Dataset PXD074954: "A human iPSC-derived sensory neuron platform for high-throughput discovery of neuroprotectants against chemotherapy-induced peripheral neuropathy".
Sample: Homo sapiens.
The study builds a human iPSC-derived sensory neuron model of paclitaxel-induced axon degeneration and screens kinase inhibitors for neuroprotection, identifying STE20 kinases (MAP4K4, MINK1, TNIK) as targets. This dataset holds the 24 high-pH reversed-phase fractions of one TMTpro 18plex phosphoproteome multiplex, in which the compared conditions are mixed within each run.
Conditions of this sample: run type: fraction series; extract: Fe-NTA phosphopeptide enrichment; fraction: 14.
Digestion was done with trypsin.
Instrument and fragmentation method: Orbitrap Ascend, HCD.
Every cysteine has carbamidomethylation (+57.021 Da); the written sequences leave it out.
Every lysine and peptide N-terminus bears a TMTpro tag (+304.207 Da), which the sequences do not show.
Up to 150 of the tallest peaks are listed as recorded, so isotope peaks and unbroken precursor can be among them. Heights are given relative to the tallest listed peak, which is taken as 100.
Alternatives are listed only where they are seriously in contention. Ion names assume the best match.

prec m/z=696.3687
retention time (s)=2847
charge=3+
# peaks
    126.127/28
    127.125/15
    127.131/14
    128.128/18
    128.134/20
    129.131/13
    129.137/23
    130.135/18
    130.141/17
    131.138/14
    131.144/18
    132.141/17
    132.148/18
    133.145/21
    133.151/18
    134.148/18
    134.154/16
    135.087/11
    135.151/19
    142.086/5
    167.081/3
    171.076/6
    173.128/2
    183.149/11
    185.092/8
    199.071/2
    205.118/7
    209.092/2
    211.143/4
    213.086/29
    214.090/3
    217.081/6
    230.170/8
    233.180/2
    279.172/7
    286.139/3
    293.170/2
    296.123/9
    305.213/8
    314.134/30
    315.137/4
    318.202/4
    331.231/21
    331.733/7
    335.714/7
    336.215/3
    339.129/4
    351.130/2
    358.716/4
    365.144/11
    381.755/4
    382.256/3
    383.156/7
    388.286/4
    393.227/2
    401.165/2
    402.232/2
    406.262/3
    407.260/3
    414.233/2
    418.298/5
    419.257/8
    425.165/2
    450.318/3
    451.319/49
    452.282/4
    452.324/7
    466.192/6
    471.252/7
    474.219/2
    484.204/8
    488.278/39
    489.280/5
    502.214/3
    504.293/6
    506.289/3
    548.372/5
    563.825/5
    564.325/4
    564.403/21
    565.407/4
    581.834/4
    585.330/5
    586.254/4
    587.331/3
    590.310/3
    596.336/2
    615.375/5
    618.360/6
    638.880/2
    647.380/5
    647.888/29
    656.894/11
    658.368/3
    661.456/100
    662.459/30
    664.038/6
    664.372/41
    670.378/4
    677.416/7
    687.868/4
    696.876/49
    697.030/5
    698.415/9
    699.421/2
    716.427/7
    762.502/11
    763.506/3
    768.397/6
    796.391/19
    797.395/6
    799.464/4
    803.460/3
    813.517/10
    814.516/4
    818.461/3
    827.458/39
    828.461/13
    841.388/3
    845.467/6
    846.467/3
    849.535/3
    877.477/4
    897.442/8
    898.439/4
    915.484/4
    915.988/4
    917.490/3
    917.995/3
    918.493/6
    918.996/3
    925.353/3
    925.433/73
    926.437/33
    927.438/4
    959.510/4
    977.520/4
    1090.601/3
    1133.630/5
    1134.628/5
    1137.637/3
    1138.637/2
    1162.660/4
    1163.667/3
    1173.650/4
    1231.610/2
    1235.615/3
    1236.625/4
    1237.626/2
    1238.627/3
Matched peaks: y1 +K 451.319, y2 +L 564.403, y3 +P 661.456, y3 2+ 331.231, y4 +T 762.502, y4 2+ 381.755, y5 +S 849.535, y8 +PDT 1162.660, y8 2+ 581.834, b1 +N 419.257, b2 +S(+79.97) 586.254, b4 +PL 796.391, b5 +E 925.433, b2-H3PO4 488.278, b3-H3PO4 585.330, b4-H3PO4 698.415, b5-H3PO4 827.458, a4 768.397, a5 897.442, internal PL-CO 183.149, internal PD-CO 185.092, internal DT-H2O 199.071, internal PL 211.143, internal PD 213.086, internal DT 217.081, internal STP 286.139, internal PDT-H2O 296.123, internal PDT 314.134, internal PDTS 401.165, internal PDTST 502.214, cleaved tag 305.213, tag reporter 126.127, tag reporter 127.125, tag reporter 127.131, tag reporter 128.128, tag reporter 128.134, tag reporter 129.131, tag reporter 129.137, tag reporter 130.135, tag reporter 130.141, tag reporter 131.138, tag reporter 131.144, tag reporter 132.141, tag reporter 132.148, tag reporter 133.145, tag reporter 133.151, tag reporter 134.148, tag reporter 134.154, tag reporter 135.151, internal PD 13C 214.090, internal PDT 13C 315.137, y3 2+ 13C 331.733, y4 2+ 13C 382.256, y1 13C 452.324, b2-H3PO4 13C 489.280, y2 13C 565.407, y3 13C 662.459, b4-H3PO4 13C 699.421, y4 13C 763.506, b4 13C 797.395, b5-H3PO4 13C 828.461, a5 13C 898.439, b5 13C 926.437, b5 13C2 927.438, y8 13C 1163.667
Leading candidate: NS(+79.97)PLEPDTSTPLK - very strong, 99%
Modifications: phosphorylation on S2
Elemental formula: C76[13C]14H150N17[15N]4O32P
Theoretical neutral mass: 2086.0844 Da
Matched intensity: 68%
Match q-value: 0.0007
Protein: Histone acetyltransferase KAT6A (KAT6A, Q92794)
Organism: Homo sapiens
Observed mass: 2086.084 Da